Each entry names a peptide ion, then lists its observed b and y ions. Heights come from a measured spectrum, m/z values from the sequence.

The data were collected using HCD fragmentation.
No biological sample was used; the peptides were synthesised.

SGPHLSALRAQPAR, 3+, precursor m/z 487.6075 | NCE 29
145.061	3	b2
175.119	12	y1
242.114	1	b3
343.209	8	y3
379.172	13	b4
441.767	8	y8²⁺
460.259	4	b9²⁺
485.283	85	y9²⁺
492.257	10	b5
495.778	1	b10²⁺
541.825	100	y10²⁺
559.807	8	b11²⁺
610.355	70	y11²⁺
643.852	4	b13²⁺
650.326	1	b7
658.881	16	y12²⁺
687.392	4	y13²⁺

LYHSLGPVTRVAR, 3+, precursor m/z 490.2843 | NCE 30
175.119	4	y1
246.156	1	y2
277.155	2	b2
345.224	1	y3
384.706	1	b7²⁺
399.751	3	y7²⁺
414.214	10	b3
428.262	14	y8²⁺
484.804	26	y9²⁺
501.246	1	b4
528.320	100	y10²⁺
596.849	54	y11²⁺
671.351	1	b6
678.381	8	y12²⁺
855.516	1	y8

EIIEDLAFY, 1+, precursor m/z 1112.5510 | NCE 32
243.134	100	b2
329.150	19	y2
356.218	36	b3
485.261	11	b4
600.288	68	b5
713.372	16	b6
784.409	5	b7

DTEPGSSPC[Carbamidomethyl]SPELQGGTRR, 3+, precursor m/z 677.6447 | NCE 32
175.119	5	y1
217.082	8	b2
346.124	2	b3
394.230	1	y7²⁺
507.278	3	y9²⁺
550.794	4	y10²⁺
630.809	5	y11²⁺
679.336	46	y12²⁺
722.852	16	y13²⁺
766.368	16	y14²⁺
787.453	2	y7
794.878	34	y15²⁺
843.405	100	y16²⁺
907.926	3	y17²⁺
1013.549	1	y9

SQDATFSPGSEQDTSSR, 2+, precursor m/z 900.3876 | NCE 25
175.119	1	y1
216.098	8	b2
262.151	2	y2
331.125	10	b3
349.183	3	y3
402.162	11	b4
450.231	3	y4
503.210	11	b5
532.236	3	y10²⁺
565.258	3	y5
575.752	1	y11²⁺
649.286	1	y12²⁺
650.278	11	b6
693.316	5	y6
699.810	1	y13²⁺
735.329	2	y14²⁺
737.310	19	b7
792.842	3	y15²⁺
822.359	4	y7
834.363	1	b8
856.872	1	y16²⁺
891.384	25	b9
909.391	3	y8
966.412	6	y9
978.416	1	b10
1063.465	100	y10
1107.459	1	b11
1150.497	52	y11
1235.517	1	b12
1297.566	22	y12
1350.544	1	b13
1398.613	11	y13
1451.592	1	b14
1469.650	2	y14
1584.677	3	y15